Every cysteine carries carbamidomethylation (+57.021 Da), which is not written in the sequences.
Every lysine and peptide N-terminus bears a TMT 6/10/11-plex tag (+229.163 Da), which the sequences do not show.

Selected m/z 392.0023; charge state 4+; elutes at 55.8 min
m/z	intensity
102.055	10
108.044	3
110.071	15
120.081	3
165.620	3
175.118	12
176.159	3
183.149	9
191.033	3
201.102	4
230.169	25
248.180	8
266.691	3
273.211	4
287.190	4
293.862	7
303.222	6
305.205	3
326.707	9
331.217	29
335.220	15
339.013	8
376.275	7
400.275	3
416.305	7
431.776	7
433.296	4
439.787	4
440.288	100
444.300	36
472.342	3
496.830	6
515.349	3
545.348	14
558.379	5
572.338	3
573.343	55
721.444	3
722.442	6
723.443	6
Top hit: TLELPLHKR - very strong, 99%
Modified residues: only the fixed ones
Molecular formula: C66[13C]8H127N17[15N]2O17
Explained intensity: 79%
Backbone bonds with an ion: 7 of 8
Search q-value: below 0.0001
Protein match: U3 small nucleolar RNA-associated protein 14 homolog A (Utp14a, Q640M1)
Protein positions: 115-123
Taxon: Mus musculus
Neutral mass: 1563.980 Da
Stretches of unproven order: P5-L6
What each peak is:
102.055 → immonium E
110.071 → immonium H
175.118 → y(1)
230.169 → intact tag
266.691 → y(2)^2
293.862 → y(5)^3
303.222 → a(1)
326.707 → y(3)-NH3^2
331.217 → b(1)
335.220 → y(3)^2
416.305 → a(2)
431.776 → y(5)-NH3^2
440.288 → y(5)^2
444.300 → b(2)
496.830 → y(6)^2
515.349 → y(2)-NH3
545.348 → a(3)
573.343 → b(3)

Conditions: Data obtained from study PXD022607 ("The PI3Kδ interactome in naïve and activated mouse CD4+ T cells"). Sample source (organism): Mus musculus. Digest: trypsin. Acquisition details: instrument Q Exactive Plus, fragmentation HCD.